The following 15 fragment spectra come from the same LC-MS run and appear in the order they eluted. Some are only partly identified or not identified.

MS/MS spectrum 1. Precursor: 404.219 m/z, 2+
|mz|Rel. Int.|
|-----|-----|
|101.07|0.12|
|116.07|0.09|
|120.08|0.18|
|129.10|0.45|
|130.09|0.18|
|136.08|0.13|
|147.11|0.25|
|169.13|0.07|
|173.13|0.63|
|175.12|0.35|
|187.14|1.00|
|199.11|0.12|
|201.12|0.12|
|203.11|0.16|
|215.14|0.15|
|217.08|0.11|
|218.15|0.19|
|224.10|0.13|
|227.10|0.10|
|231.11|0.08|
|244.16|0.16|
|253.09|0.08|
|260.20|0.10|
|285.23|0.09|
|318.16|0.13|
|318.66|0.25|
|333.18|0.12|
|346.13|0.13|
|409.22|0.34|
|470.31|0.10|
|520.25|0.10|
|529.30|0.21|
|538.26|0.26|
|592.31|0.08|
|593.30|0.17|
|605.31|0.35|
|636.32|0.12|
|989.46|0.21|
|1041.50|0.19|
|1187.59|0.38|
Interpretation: TILM[Oxidation]N[Deamidated]AK, 99%
Molecular formula: C34H62N8O12S
Order not shown by the fragments: T1-I2, L3-M4
Labelled peaks:
129.10  y1-H2O
130.09  y1-NH3
147.11  y1
187.14  a2
201.12  y2-NH3
215.14  b2
218.15  y2
333.18  y3
529.30  y5-CH4SO
593.30  y5

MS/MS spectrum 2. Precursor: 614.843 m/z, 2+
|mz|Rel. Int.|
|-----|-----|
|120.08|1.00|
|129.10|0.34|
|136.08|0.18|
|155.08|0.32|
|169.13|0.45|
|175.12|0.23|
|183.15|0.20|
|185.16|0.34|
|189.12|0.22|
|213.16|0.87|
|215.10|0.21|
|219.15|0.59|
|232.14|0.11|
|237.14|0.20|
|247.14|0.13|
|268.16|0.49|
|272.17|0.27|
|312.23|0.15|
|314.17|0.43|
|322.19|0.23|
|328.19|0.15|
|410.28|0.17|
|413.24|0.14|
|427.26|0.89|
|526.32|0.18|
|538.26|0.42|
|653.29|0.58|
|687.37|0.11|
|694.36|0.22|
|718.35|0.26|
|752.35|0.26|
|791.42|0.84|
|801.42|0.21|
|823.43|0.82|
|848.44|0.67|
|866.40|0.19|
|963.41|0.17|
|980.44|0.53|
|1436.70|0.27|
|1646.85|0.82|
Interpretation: PGLLGPPGPPGGGR, 99%
Molecular formula: C55H89N17O15
Order not shown by the fragments: P1-G2, P7-G12
Labelled peaks:
155.08  b2
175.12  y1
232.14  y2
268.16  b3
694.36  y8
791.42  y9
848.44  y10

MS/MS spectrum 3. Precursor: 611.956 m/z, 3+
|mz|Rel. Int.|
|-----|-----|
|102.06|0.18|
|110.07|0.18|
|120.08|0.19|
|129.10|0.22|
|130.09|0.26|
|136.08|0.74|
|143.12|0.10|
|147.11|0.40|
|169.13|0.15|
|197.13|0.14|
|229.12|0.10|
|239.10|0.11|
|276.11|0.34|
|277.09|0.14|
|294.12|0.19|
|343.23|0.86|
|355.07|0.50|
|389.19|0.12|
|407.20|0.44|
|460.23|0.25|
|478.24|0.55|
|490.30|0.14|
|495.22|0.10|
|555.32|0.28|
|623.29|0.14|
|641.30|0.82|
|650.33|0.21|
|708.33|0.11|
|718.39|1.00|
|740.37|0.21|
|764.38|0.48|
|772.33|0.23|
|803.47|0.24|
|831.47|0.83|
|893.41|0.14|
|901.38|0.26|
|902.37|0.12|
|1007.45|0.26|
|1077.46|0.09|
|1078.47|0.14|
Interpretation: [Acetyl]-NHIAYVSNENC[Carbamidomethyl]FPVK, 90%
Molecular formula: C81H120N22O25S
Order not shown by the fragments: N1-H2, P13-V14
Labelled peaks:
102.06  immonium E
110.07  immonium H
120.08  immonium F
129.10  y1-H2O
130.09  y1-NH3
136.08  immonium Y
147.11  y1
169.13  int(PV-CO)
197.13  int(PV)
276.11  b2-H2O
277.09  b2-NH3
294.12  b2
343.23  y3
389.19  b3-H2O
407.20  b3
460.23  b4-H2O
478.24  b4
490.30  y4
495.22  y8-H2O++
623.29  b5-H2O
641.30  b5
650.33  y5
740.37  b6
764.38  y6
893.41  y7
1007.45  y8
1077.46  y9-NH3

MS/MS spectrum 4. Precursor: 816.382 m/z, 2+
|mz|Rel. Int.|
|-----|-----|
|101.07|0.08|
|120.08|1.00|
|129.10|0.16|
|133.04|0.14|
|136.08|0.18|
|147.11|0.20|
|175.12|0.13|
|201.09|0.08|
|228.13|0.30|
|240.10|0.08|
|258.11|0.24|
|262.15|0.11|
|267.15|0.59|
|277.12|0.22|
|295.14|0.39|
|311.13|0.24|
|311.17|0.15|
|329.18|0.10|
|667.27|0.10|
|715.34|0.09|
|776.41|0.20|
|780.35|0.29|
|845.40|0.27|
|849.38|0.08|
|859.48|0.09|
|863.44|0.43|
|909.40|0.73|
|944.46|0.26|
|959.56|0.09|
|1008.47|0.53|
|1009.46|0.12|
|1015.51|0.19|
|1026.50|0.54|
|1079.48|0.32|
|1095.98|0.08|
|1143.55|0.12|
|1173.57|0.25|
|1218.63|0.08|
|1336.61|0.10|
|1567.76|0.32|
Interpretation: FFEQAVEIM[Oxidation]EESR isolated at M+1, 99%
Molecular formula: C71H107N17O25S
Order not shown by the fragments: E3-A5, M9-E11
Labelled peaks:
101.07  immonium Q
120.08  immonium F
175.12  y1
240.10  int(EQ-H2O)
258.11  int(EQ)
262.15  y2
267.15  a2
277.12  int(FE)
295.14  b2
667.27  y5
780.35  y6
845.40  y7-CH4SO
909.40  y7
1008.47  y8
1015.51  y9-CH4SO
1336.61  y11

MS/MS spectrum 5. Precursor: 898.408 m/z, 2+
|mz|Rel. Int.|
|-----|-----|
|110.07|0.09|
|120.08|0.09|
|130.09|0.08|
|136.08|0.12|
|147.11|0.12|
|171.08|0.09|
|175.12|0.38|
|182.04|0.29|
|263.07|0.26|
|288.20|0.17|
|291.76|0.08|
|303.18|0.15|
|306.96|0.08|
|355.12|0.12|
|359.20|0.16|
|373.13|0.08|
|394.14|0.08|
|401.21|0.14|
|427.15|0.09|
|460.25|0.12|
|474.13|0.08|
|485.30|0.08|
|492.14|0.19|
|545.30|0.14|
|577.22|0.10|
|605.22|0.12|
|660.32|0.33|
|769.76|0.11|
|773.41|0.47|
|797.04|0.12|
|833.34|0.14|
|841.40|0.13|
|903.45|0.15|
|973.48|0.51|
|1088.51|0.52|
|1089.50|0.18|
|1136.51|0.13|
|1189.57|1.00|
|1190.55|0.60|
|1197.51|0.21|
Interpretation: DM[Oxidation]DGGITDAELDELQR isolated at M+2, 90%
Molecular formula: C71H116N20O32S
Order not shown by the fragments: D1-M2, D3-G5, A9-E10, E13-L14
Labelled peaks:
175.12  y1
263.07  b2
303.18  y2
474.13  b5-H2O
492.14  b5
545.30  y4
605.22  b6
660.32  y5
773.41  y6
973.48  y8
1088.51  y9
1189.57  y10

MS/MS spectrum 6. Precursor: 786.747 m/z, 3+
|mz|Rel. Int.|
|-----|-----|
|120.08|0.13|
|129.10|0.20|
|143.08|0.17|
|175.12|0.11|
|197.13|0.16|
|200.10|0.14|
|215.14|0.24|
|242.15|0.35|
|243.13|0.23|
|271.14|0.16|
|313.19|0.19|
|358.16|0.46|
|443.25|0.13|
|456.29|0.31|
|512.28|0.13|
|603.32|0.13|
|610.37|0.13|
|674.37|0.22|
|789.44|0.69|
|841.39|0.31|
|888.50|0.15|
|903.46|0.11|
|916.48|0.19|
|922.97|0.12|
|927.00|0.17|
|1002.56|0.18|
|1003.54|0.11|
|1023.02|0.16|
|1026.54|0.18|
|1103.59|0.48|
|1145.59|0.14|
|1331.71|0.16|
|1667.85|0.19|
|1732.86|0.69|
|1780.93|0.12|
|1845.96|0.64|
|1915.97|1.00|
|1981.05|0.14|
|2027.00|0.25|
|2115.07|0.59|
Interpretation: AAVAQAISEDAGKDLEIAM[Oxidation]PALR isolated at M+2, 90%
Molecular formula: C100H170N28O35S
Order not shown by the fragments: I7-L15, E16-I17, P20-L22
Labelled peaks:
143.08  b2
175.12  y1
242.15  b3
271.14  int(AQA)
313.19  b4
358.16  int(DLE)
456.29  y4
512.28  b6
603.32  y5
610.37  y6-CH4SO
674.37  y6
916.48  y8
922.97  y17++
1667.85  y16-CH4SO
1780.93  y17-CH4SO
1915.97  y18
2027.00  y19-NH3
2115.07  y20

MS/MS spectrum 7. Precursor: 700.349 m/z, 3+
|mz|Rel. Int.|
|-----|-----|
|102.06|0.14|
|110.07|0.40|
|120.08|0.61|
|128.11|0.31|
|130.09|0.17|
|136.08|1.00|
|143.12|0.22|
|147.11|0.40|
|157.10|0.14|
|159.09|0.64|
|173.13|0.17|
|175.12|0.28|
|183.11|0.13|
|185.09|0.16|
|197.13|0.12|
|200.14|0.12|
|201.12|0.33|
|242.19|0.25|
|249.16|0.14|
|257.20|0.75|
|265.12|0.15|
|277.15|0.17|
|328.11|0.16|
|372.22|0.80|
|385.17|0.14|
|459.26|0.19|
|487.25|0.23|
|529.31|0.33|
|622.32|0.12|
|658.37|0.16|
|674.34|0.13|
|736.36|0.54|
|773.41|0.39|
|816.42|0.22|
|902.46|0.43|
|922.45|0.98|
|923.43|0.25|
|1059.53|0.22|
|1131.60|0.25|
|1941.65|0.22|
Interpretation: EYVKEDVLTVWNYSPQK isolated at M+1, 90%
Molecular formula: C97H144N22O30
Order not shown by the fragments: E1-V10, P15-Q16
Labelled peaks:
102.06  a1
130.09  y1-NH3
136.08  immonium Y
147.11  y1
157.10  int(SP-CO)
159.09  immonium W
173.13  int(TV-CO)
183.11  int(TV-H2O)
185.09  int(SP)
201.12  int(TV)
265.12  a2
372.22  y3
459.26  y4
622.32  y5
736.36  y6
922.45  y7
1059.53  b9-H2O

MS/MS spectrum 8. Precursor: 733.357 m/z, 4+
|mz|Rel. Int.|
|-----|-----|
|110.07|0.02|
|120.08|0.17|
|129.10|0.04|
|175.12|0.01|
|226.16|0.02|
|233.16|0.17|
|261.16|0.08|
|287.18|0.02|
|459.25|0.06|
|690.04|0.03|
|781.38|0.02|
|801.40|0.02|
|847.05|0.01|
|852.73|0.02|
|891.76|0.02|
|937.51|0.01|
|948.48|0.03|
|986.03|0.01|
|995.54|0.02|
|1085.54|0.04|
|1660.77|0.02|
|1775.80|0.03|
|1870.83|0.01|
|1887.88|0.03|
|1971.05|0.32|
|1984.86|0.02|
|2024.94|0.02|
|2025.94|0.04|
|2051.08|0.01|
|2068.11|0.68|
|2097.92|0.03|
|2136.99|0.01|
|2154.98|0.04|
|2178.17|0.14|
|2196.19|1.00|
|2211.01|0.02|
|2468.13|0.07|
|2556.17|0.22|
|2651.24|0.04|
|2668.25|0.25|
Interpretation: FLISSNIEHIDSSQC[Carbamidomethyl]LHFDNLPNTK isolated at M+1, 60%; else FLISSN[Deamidated]IEHIDSSQC[Carbamidomethyl]LHFDNLPNTK, 30%
A deamidated peptide is hard to tell from a heavier isotope of the unmodified one.
Labelled peaks under the best match:
110.07  immonium H
120.08  immonium F
129.10  y1-H2O
233.16  a2
261.16  b2
459.25  y4
801.40  y7
852.73  y22+++
948.48  y8
1085.54  y9
1660.77  y14
1775.80  y15
2025.94  y17
2136.99  y18-H2O
2154.98  y18
2556.17  y22
2651.24  y23-H2O

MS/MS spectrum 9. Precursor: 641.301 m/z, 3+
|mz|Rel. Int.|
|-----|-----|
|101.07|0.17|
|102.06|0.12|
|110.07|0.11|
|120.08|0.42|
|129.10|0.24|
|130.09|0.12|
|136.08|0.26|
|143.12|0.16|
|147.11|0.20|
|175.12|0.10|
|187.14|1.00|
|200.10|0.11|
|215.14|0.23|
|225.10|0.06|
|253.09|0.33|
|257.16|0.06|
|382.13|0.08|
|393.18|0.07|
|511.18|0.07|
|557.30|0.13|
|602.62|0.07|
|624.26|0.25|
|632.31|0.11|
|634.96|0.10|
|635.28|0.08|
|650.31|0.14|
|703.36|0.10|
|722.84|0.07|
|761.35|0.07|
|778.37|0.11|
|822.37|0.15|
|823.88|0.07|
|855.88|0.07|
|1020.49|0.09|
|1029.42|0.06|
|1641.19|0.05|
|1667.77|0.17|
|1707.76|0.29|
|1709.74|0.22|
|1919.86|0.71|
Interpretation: DHEEIFEEIQKEMDK isolated at M+2, 99%
Molecular formula: C82H126N20O31S
Order not shown by the fragments: D1-H2, F6-E7, K11-E12, M13-D14
Labelled peaks:
101.07  immonium Q
102.06  immonium E
110.07  immonium H
120.08  immonium F
129.10  y1-H2O
130.09  y1-NH3
147.11  y1
225.10  a2
253.09  b2
382.13  b3
393.18  y3
511.18  b4
624.26  b5
632.31  y5-H2O
634.96  precursor-NH3+++
650.31  y5
761.35  y6-NH3
778.37  y6
1020.49  y8
1029.42  b8
1667.77  y13
1919.86  precursor

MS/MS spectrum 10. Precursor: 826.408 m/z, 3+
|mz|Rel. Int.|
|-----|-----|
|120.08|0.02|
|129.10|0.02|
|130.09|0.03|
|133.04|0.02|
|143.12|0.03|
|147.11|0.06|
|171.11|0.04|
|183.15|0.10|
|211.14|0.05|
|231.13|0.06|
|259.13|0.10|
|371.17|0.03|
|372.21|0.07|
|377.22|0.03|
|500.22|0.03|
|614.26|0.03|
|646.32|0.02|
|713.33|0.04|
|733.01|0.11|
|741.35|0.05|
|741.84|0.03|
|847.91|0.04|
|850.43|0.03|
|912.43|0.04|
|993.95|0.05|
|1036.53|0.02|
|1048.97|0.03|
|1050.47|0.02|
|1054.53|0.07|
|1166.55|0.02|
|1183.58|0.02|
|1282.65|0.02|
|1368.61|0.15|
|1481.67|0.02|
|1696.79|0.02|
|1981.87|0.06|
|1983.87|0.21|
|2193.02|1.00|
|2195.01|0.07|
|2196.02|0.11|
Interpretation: GLIPLC[Carbamidomethyl]ENVIGC[Carbamidomethyl]N[Deamidated]SFRPGDMVK, 95%
Molecular formula: C106H173N29O33S3
Order not shown by the fragments: G1-L2, I3-L5, N8-V9, G11-N13, S14-R16, P17-D19, M20-V21
Labelled peaks:
120.08  immonium F
129.10  y1-H2O
130.09  y1-NH3
133.04  immonium C(cam)
143.12  a2
147.11  y1
171.11  b2
371.17  int(PLC[Carbamidomethyl])
377.22  y3
500.22  int(PLC[Carbamidomethyl]E)
614.26  int(PLC[Carbamidomethyl]EN)
646.32  y6
713.33  int(PLC[Carbamidomethyl]ENV)
741.35  y13++
847.91  y15++
912.43  y16++
1036.53  y9
1368.61  y12
1983.87  y17

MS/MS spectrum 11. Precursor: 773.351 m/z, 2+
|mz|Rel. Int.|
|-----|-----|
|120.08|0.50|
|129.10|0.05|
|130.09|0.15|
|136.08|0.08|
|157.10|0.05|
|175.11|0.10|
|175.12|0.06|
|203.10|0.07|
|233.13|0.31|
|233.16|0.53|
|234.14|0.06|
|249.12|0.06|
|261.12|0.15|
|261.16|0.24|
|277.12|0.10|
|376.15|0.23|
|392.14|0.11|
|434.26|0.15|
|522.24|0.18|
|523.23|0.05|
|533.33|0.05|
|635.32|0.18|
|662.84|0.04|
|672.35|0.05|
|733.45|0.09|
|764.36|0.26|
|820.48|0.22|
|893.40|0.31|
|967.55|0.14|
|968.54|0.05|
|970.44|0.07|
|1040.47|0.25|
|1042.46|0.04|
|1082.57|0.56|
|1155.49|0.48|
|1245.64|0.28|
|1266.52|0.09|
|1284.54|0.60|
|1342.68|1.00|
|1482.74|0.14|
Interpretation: LFEDFEELSMER isolated at M+1, 99%
Molecular formula: C68H101N15O24S
Order not shown by the fragments: L1-F2, S9-E11
Labelled peaks:
120.08  immonium F
175.12  y1
233.16  a2
249.12  int(FE-CO)
261.16  b2
277.12  int(FE)
392.14  int(FED)
522.24  y4
635.32  y5
764.36  y6
893.40  y7
1040.47  y8
1155.49  y9
1266.52  y10-H2O
1284.54  y10

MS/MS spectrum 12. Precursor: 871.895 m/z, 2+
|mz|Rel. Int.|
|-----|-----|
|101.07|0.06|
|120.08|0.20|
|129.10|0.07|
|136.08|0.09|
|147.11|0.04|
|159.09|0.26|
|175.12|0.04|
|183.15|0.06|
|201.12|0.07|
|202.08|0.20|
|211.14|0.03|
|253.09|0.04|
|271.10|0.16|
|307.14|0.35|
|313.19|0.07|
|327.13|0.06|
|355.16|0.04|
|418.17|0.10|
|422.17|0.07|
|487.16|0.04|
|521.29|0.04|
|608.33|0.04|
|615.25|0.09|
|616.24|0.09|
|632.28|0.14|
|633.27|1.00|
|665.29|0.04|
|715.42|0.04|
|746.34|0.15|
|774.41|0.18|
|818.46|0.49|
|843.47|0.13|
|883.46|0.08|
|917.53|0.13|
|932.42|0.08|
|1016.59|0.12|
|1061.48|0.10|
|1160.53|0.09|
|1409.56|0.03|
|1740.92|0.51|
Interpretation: NSSFFVEWIPNN[Deamidated]C[Carbamidomethyl]K, 99%
Molecular formula: C79H111N19O24S
Order not shown by the fragments: N1-S2, S3-F5, P10-N11
Labelled peaks:
120.08  immonium F
129.10  y1-H2O
147.11  y1
159.09  immonium W
183.15  int(IP-CO)
202.08  b2
211.14  int(IP)
271.10  b3-H2O
307.14  y2
327.13  int(PNN[Deamidated])
418.17  b4-H2O
422.17  y3
487.16  int(PNN[Deamidated]C[Carbamidomethyl])
616.24  y5-NH3
633.27  y5
665.29  b6-NH3
746.34  y6
932.42  y7
1061.48  y8
1160.53  y9

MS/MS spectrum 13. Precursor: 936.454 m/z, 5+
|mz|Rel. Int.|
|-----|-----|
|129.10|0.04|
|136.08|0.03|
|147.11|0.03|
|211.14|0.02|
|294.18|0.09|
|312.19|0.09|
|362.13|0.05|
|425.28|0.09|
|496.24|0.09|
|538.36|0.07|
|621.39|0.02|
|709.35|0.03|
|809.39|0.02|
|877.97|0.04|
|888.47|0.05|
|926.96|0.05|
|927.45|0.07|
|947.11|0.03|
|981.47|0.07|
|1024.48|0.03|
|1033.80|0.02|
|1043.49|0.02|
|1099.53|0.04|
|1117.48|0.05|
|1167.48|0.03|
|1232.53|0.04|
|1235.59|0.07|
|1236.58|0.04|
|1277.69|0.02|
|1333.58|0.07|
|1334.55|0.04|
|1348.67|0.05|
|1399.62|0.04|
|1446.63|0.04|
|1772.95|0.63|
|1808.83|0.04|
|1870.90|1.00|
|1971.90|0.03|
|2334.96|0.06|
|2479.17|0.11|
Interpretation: TALHYAC[Carbamidomethyl]QLGNHEVVDYLLPHYENPYIKDELGMSPIDYAK isolated at M+1, 50%; else TALHYAC[Carbamidomethyl]QLGNHEVVDYLLPHYEN[Deamidated]PYIKDELGMSPIDYAK, 5%; else something unlisted, 45%
A deamidated peptide is hard to tell from a heavier isotope of the unmodified one.
Labelled peaks under the best match:
129.10  y1-H2O
136.08  immonium Y
147.11  y1
496.24  y4
981.47  y9
1099.53  b19++
1808.83  b16
1971.90  b17

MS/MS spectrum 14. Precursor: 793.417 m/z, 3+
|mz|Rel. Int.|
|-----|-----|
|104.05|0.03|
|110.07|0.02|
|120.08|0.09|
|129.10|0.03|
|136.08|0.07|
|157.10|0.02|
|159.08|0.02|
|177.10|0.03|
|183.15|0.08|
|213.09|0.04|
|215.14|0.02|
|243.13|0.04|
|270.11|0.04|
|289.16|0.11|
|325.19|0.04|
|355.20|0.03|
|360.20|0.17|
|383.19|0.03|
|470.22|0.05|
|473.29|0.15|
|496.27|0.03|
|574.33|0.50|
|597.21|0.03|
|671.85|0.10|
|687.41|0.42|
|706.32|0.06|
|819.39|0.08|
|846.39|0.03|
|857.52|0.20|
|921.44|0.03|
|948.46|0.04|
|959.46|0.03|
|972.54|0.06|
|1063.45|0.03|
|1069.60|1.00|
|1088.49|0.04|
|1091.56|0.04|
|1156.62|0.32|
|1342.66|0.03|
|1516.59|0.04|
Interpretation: GTPINSYM[Oxidation]IEVSPDGLITLAGGR isolated at M+1, 75%; else GTPIN[Deamidated]SYM[Oxidation]IEVSPDGLITLAGGR, 5%; else something unlisted, 20%
A deamidated peptide is hard to tell from a heavier isotope of the unmodified one.
Labelled peaks under the best match:
104.05  immonium M
136.08  immonium Y
159.08  b2
213.09  int(PD)
215.14  int(IT)
243.13  int(IE)
270.11  int(PDG)
289.16  y3
325.19  int(PIN)
360.20  y4
383.19  int(PDGL)
473.29  y5
574.33  y6
687.41  y7
857.52  y9
972.54  y10
1069.60  y11

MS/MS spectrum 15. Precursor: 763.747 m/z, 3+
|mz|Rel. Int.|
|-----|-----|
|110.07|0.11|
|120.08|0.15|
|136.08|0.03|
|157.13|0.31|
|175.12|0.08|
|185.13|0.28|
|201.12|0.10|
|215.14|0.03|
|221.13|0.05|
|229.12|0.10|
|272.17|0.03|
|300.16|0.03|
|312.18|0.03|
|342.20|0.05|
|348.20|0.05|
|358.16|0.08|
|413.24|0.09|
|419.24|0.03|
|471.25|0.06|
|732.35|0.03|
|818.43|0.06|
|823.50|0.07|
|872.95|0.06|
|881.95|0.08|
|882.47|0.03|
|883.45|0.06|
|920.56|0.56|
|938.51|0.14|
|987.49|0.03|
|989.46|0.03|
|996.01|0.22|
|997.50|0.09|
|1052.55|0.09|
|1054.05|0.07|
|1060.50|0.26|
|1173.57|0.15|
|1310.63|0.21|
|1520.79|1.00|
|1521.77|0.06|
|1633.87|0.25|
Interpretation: ALLDLEIPLHIAQEC[Carbamidomethyl]LFHR isolated at M+1, 99%
Molecular formula: C104H166N28O28S
Order not shown by the fragments: A1-L2, P8-L9, Q13-E14, C15-F17
Labelled peaks:
110.07  immonium H
120.08  immonium F
157.13  a2
175.12  y1
185.13  b2
201.12  int(LD-CO)
229.12  int(LD)
312.18  y2
342.20  int(LLD)
348.20  int(PLH)
358.16  int(DLE)
413.24  b4
471.25  int(LDLE)
732.35  y5
872.95  y14-H2O++
881.95  y14++
938.51  y15++
987.49  y16-NH3++
989.46  y7
996.01  y16++
1052.55  y17++
1060.50  y8
1173.57  y9
1310.63  y10
1520.79  y12
1633.87  y13

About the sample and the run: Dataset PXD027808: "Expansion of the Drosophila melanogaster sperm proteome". organism=Drosophila melanogaster. Experimental condition: strain: w1118; material: sperm from seminal vesicles; time: 7 days old; medium: cornmeal medium. The protein sample was treated with trypsin for digestion. Acquisition was done on Q Exactive.